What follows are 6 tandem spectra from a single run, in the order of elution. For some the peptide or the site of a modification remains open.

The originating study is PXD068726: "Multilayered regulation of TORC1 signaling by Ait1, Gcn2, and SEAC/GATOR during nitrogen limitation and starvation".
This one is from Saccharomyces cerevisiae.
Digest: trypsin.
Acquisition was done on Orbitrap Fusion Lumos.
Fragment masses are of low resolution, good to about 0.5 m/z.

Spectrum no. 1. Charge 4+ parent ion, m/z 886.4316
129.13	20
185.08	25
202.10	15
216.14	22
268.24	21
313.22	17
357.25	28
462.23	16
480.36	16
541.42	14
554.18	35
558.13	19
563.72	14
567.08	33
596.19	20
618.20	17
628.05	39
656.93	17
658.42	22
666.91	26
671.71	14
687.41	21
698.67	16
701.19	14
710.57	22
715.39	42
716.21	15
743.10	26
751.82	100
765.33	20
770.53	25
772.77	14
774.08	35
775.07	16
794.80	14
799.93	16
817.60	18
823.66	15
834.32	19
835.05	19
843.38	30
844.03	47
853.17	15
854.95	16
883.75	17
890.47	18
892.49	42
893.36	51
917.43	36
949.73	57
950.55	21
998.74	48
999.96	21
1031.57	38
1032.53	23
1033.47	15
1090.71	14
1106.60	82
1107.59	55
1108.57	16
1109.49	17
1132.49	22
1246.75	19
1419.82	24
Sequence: RSLPSSSTTNTNSNVPDPSTPS[+79.9663]KPNLEVNHQR via the M+1 peak
Certainty: toss-up
Other candidates: RSLPSSSTTNTNSNVPDPST[+79.9663]PSKPNLEVNHQR via the M+1 peak - long shot
The doubt is over which residue is modified.
Peak labels (top candidate):
554.18 y4
1106.60 y9
844.03 y14²⁺
892.49 y15²⁺
998.74 y17²⁺
357.25 b3
541.42 b5
715.39 b7
917.43 b9
1031.57 b10
1132.49 b11
567.08 b11²⁺
1246.75 b12
774.08 b15²⁺
765.33 y6-NH3
129.13 a1
216.14 a2
687.41 a7
949.73 y17-H3PO4²⁺ or y16²⁺
716.21 b7 iso1
1032.53 b10 iso1
1107.59 y9 iso1

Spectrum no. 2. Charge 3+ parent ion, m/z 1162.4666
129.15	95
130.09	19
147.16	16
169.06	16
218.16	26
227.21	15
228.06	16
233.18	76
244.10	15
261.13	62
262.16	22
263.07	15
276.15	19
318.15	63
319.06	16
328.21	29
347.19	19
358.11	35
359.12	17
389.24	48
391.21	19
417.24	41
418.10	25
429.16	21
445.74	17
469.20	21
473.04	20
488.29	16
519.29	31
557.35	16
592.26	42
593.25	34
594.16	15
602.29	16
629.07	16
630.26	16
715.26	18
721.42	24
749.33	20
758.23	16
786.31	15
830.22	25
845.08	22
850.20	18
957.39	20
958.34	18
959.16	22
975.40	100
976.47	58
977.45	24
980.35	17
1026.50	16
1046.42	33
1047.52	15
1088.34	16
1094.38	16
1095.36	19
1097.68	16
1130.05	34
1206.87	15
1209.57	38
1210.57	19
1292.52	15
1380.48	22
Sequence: GGKDDEIDEEDDS[+79.9663]EEAKADFYAPETEGDEAK via the M+1 peak
Certainty: very likely
Formula: C140H207N34O68P | Cleavages seen: 14 of 30
Peak labels:
147.16 y1
218.16 y2
347.19 y3
519.29 y5
749.33 y7
975.40 y9
488.29 y9²⁺
1046.42 y10
1209.57 y11
358.11 b4
473.04 b5
715.26 b7
830.22 b8
959.16 b9
1088.34 b10
129.15 y1-H2O
630.26 y6-H2O
957.39 y9-H2O
602.29 b6 or b11²⁺
976.47 y9 iso1
1047.52 y10 iso1
1210.57 y11 iso1

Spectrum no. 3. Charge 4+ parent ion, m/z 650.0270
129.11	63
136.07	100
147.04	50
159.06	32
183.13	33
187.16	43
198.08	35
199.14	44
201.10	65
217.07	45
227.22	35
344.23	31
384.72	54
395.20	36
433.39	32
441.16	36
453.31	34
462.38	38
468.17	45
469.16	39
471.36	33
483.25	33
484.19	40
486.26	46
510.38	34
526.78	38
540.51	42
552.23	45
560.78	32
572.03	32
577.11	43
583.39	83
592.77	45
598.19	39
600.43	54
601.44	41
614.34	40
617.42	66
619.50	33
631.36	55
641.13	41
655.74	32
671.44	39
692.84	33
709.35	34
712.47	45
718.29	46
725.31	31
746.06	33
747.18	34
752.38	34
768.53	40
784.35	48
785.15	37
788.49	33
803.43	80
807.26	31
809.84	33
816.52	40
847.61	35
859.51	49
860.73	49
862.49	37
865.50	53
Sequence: SEDHEWPLS[+79.9663]DSSASQNYDAHLK via the M+1 peak
Certainty: long shot
Other candidates: SEDHEWPLSDS[+79.9663]SASQNYDAHLK via the M+1 peak - long shot; SEDHEWPLSDSS[+79.9663]ASQNYDAHLK via the M+1 peak - long shot; SEDHEWPLSDSSAS[+79.9663]QNYDAHLK via the M+1 peak - long shot
The doubt is over which residue is modified.
Peak labels (top candidate):
147.04 y1
468.17 y4
583.39 y5
617.42 y11²⁺
718.29 y13²⁺
217.07 b2
598.19 b5
784.35 b6
712.47 b13-H3PO4²⁺
136.07 imm. Y
159.06 imm. W

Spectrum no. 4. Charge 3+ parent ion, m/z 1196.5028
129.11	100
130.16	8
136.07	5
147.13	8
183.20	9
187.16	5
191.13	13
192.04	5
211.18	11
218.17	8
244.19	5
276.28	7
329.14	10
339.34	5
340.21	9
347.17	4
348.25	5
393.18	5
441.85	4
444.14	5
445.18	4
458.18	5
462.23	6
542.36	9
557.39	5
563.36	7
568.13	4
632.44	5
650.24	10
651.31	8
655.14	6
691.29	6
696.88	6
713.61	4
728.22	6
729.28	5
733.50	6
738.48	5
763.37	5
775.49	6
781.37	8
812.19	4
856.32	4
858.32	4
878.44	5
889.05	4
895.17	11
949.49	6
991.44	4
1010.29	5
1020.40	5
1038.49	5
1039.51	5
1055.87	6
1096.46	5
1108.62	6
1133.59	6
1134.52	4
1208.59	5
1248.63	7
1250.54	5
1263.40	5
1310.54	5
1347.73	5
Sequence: AFKPLES[+79.9663]DADKYNDVIEDESDDDNMSTDEAK via the M+1 peak
Certainty: likely
Other candidates: AFKPLESDADKYNDVIEDES[+79.9663]DDDNMSTDEAK via the M+1 peak - long shot
The doubt is over which residue is modified.
Peak labels (top candidate):
147.13 y1
218.17 y2
462.23 y4
650.24 y6
781.37 y7
557.39 b5
129.11 y1-H2O
763.37 y7-H2O
1347.73 b12-H3PO4
895.17 b16-H3PO4²⁺
191.13 a2
329.14 b3-H2O or y3-H2O
136.07 imm. Y

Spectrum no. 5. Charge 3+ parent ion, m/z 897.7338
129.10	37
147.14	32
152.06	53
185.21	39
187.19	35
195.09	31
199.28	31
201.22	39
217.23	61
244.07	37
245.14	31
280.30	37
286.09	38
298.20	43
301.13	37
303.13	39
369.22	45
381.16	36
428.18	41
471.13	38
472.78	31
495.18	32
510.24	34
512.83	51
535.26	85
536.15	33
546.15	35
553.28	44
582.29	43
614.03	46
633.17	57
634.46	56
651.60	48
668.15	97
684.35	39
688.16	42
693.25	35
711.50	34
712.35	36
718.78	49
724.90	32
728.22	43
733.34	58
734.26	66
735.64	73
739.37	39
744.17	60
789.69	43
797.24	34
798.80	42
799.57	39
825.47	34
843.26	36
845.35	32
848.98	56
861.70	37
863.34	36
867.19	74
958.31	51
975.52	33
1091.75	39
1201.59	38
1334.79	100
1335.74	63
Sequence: ANSS[+79.9663]TSSENPSLTPFDIESNNDRK via the M+1 peak
Certainty: long shot
Other candidates: ANS[+79.9663]STSSENPSLTPFDIESNNDRK via the M+1 peak - long shot; ANSST[+79.9663]SSENPSLTPFDIESNNDRK via the M+1 peak - long shot; ANSSTS[+79.9663]SENPSLTPFDIESNNDRK via the M+1 peak - long shot
The doubt is over which residue is modified.
Peak labels (top candidate):
147.14 y1
303.13 y2
733.34 y6
975.52 y8
1334.79 y11
867.19 y15²⁺
958.31 b9
129.10 y1-H2O
546.15 y14³⁺ or y9²⁺
1335.74 y11 iso1

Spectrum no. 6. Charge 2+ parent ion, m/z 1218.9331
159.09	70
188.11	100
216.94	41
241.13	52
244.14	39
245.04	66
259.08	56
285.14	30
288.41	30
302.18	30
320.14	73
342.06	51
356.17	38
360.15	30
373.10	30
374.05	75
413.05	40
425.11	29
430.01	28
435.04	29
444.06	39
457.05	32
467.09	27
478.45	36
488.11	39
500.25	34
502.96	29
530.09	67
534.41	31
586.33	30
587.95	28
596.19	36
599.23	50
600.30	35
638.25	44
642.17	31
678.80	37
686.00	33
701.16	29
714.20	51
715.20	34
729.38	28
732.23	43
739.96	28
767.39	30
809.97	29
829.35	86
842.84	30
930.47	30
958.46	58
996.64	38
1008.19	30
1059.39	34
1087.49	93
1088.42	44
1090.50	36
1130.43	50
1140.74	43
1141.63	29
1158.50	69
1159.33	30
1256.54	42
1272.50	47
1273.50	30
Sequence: MRLES[+79.9663]DDEEANEDEEEDDW via the M+1 peak
Certainty: near certain
Formula: C93H135N24O49PS | Cleavages seen: 4 of 18
Peak labels:
320.14 y2
435.04 y3
530.09 b4
1256.54 b10
599.23 b5-H3PO4
714.20 b6-H3PO4
829.35 b7-H3PO4
958.46 b8-H3PO4
1087.49 b9-H3PO4
1158.50 b10-H3PO4
1272.50 b11-H3PO4
701.16 b12-H3PO4²⁺
373.10 a3
159.09 imm. W
1088.42 b9-H3PO4 iso1
1159.33 b10-H3PO4 iso1
1273.50 b11-H3PO4 iso1